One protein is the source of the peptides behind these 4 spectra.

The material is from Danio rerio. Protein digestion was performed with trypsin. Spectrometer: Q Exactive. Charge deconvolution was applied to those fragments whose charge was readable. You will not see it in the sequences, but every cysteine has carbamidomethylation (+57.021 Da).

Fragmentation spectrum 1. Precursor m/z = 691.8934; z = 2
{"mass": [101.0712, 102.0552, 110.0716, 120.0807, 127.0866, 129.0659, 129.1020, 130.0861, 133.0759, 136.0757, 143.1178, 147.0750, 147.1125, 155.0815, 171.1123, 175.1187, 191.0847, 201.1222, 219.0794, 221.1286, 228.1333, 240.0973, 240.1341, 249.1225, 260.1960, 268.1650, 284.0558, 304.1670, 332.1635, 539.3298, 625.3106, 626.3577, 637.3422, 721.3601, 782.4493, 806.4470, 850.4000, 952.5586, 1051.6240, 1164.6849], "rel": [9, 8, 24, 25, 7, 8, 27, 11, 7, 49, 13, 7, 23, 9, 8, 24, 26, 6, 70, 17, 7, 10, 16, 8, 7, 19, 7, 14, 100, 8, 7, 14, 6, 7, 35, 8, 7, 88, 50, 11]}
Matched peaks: 147.1125 -> y1 | 260.1960 -> y2 | 539.3298 -> y5 | 626.3577 -> y6 | 782.4493 -> y8 | 952.5586 -> y10 | 1051.6240 -> y11 | 219.0794 -> b2 | 332.1635 -> b3 | 129.1020 -> y1-H2O | 130.0861 -> y1-NH3 | 155.0815 -> b2-CH4SO | 268.1650 -> b3-CH4SO | 191.0847 -> a2 | 304.1670 -> a3 | 143.1178 -> internal-GL-CO | 171.1123 -> internal-GL | 228.1333 -> internal-GLG | 110.0716 -> imm H
Best hit: M(+15.99)ALVGLGVSHAALK, probability 99%

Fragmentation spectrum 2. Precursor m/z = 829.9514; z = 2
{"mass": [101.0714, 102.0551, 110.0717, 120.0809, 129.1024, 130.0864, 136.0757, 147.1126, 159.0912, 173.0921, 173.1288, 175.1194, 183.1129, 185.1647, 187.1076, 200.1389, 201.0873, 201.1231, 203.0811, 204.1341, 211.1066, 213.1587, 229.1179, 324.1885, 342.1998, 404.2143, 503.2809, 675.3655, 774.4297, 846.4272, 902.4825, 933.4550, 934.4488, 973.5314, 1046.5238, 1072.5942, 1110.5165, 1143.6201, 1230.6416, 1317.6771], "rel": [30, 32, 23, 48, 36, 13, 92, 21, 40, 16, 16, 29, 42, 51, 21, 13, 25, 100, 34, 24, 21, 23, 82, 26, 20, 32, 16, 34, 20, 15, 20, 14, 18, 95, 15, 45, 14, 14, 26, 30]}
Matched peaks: 147.1126 -> y1 | 204.1341 -> y2 | 404.2143 -> y4 | 503.2809 -> y5 | 675.3655 -> y7 | 774.4297 -> y8 | 902.4825 -> y9 | 973.5314 -> y10 | 1072.5942 -> y11 | 1143.6201 -> y12 | 1317.6771 -> y14 | 229.1179 -> b2 | 342.1998 -> b3 | 129.1024 -> y1-H2O | 130.0864 -> y1-NH3 | 187.1076 -> y2-NH3 | 211.1066 -> b2-H2O | 324.1885 -> b3-H2O | 102.0551 -> a1 | 201.1231 -> a2 | 173.0921 -> internal-TA | 185.1647 -> internal-VI-CO | 201.0873 -> internal-AE | 213.1587 -> internal-VI | 101.0714 -> imm Q
Best hit: EVISSAVAQVTAVAEGK, probability 99%

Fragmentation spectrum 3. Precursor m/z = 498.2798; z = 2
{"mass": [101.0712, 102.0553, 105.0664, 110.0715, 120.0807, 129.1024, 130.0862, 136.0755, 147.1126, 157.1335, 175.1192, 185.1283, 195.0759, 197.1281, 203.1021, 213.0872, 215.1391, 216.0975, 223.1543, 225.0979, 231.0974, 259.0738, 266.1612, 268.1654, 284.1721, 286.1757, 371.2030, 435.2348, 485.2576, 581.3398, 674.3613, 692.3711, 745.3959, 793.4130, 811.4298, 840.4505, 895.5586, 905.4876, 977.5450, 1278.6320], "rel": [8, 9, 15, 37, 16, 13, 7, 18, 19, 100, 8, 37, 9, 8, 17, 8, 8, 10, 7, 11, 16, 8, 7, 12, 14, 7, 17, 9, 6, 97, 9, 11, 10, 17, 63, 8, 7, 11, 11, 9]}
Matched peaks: 147.1126 -> y1 | 284.1721 -> y2 | 371.2030 -> y3 | 581.3398 -> y5 | 811.4298 -> y7 | 185.1283 -> b2 | 286.1757 -> b3 | 129.1024 -> y1-H2O | 130.0862 -> y1-NH3 | 266.1612 -> y2-H2O | 692.3711 -> y6-H2O | 793.4130 -> y7-H2O | 268.1654 -> b3-H2O | 157.1335 -> a2 | 197.1281 -> internal-LT-H2O | 203.1021 -> internal-TE-CO | 213.0872 -> internal-TE-H2O | 215.1391 -> internal-LT | 225.0979 -> internal-SH | 231.0974 -> internal-TE | 435.2348 -> internal-PLSH | 102.0553 -> imm E | 110.0715 -> imm H
Best hit: ALTEPLSHK, probability 99%

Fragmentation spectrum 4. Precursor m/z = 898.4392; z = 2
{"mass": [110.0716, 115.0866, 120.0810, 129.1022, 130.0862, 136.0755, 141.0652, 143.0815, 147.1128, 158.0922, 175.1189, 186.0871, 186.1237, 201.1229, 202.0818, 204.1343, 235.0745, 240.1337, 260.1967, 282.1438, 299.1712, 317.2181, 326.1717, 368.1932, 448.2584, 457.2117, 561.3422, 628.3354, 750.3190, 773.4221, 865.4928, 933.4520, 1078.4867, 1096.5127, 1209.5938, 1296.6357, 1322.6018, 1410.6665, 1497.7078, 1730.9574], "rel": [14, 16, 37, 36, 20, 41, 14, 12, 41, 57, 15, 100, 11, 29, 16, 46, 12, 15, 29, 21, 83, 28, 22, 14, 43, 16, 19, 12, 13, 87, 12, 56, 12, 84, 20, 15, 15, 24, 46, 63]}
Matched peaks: 147.1128 -> y1 | 204.1343 -> y2 | 317.2181 -> y3 | 448.2584 -> y4 | 561.3422 -> y5 | 773.4221 -> y7 | 933.4520 -> y8 | 1096.5127 -> y9 | 1209.5938 -> y10 | 1296.6357 -> y11 | 1410.6665 -> y12 | 1497.7078 -> y13 | 186.0871 -> b2 | 299.1712 -> b3 | 129.1022 -> y1-H2O | 130.0862 -> y1-NH3 | 186.1237 -> y2-H2O | 282.1438 -> b3-NH3 | 368.1932 -> b4-H2O | 158.0922 -> a2 | 201.1229 -> internal-LS | 202.0818 -> internal-SN | 326.1717 -> internal-PDI | 457.2117 -> internal-PDIM | 136.0755 -> imm Y
Best hit: NALSNSLYCPDIMLGK, probability 99%

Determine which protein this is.
Ubiquinol-cytochrome c reductase core protein 2a (uqcrc2a, F1QJE0).

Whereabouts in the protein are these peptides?
ALTEPLSHK (25-33), NALSNSLYCPDIMLGK (191-206), MALVGLGVSHAALK (225-238), EVISSAVAQVTAVAEGK (356-372).

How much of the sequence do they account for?
56 of 460 residues (12%).